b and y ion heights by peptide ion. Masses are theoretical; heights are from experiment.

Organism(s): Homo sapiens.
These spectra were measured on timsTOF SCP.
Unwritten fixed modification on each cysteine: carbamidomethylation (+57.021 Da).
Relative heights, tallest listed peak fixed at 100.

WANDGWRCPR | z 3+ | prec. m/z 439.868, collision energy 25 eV
272.172 (26) <y2>
294.655 (91) <y4 2+>
372.167 (26) <b3>
387.695 (35) <y5 2+>
416.206 (84) <y6 2+>
432.202 (20) <y3>
473.719 (32) <y7 2+>
530.741 (42) <y8 2+>
544.215 (31) <b5>
566.259 (100) <y9 2+>
588.303 (25) <y4>

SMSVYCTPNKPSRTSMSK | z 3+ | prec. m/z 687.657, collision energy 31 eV
219.080 (46) <b2>
234.145 (47) <y2>
306.112 (84) <b3>
405.180 (41) <b4>
447.229 (61) <y8 2+>
553.265 (34) <y5>
568.244 (31) <b5>
616.824 (55) <y11 2+>
667.348 (22) <y12 2+>
709.366 (17) <y6>
747.364 (45) <y13 2+>
828.895 (30) <y14 2+>
878.429 (54) <y15 2+>
893.451 (67) <y8>
921.945 (100) <y16 2+>
957.929 (31) <b17 2+>
1021.546 (16) <y9>
1232.642 (20) <y11>

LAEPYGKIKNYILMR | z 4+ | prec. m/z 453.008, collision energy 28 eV
419.243 (68) <y3>
525.810 (7) <y8 2+>
532.328 (100) <y4>
618.368 (61) <y10 2+>
695.391 (32) <y5>
699.900 (64) <y11 2+>
748.426 (50) <y12 2+>
759.404 (14) <b7>
809.434 (53) <y6>
937.529 (63) <y7>
1050.613 (41) <y8>

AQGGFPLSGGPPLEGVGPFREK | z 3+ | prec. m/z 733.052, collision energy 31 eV
432.257 (38) <y3>
663.364 (41) <y12 2+>
676.378 (100) <y5>
720.386 (49) <y14 2+>
733.399 (35) <y6>
820.444 (29) <y16 2+>
832.468 (35) <y7>
868.970 (52) <y17 2+>
889.489 (48) <y8>
971.015 (53) <y19 2+>
999.526 (27) <y20 2+>
1018.532 (10) <y9>

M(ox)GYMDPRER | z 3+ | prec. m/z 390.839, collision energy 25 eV
279.161 (100) <y4 2+>
304.162 (30) <y2>
368.127 (51) <b3>
402.195 (20) <y6 2+>
483.727 (19) <y7 2+>
512.237 (49) <y8 2+>
557.315 (29) <y4>

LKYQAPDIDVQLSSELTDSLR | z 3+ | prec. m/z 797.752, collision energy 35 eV
288.203 (41) <y2>
375.235 (61) <y3>
405.250 (33) <b3>
460.738 (24) <y8 2+>
490.262 (40) <y4>
504.254 (31) <y9 2+>
522.772 (50) <b9 2+>
533.308 (40) <b4>
560.796 (37) <y10 2+>
572.306 (28) <b10 2+>
591.310 (100) <y5>
604.345 (28) <b5>
624.825 (28) <y11 2+>
636.335 (99) <b11 2+>
674.359 (45) <y12 2+>
692.877 (25) <b12 2+>
701.398 (30) <b6>
704.394 (82) <y6>
731.873 (46) <y13 2+>
736.393 (37) <b13 2+>
779.909 (17) <b14 2+>
816.425 (29) <b7>
833.436 (46) <y7>
844.430 (36) <b15 2+>
845.928 (33) <y15 2+>
894.455 (13) <y16 2+>
900.973 (57) <b16 2+>
920.468 (34) <y8>
929.509 (32) <b8>
951.496 (42) <b17 2+>
1007.500 (44) <y9>
1044.536 (11) <b9>
1120.584 (24) <y10>
1143.604 (31) <b10>
1248.643 (11) <y11>
1271.663 (22) <b11>

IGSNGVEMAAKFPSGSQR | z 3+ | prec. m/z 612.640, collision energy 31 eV
316.162 (100) <y6 2+>
489.262 (32) <y9 2+>
534.263 (46) <y5>
590.301 (38) <y11 2+>
631.316 (49) <y6>
654.822 (36) <y12 2+>
695.345 (86) <b14 2+>
778.384 (35) <y7>
789.888 (39) <y15 2+>
833.404 (40) <y16 2+>
861.915 (61) <y17 2+>
906.479 (18) <y8>
930.435 (13) <b10>
977.516 (6) <y9>
1048.553 (30) <y10>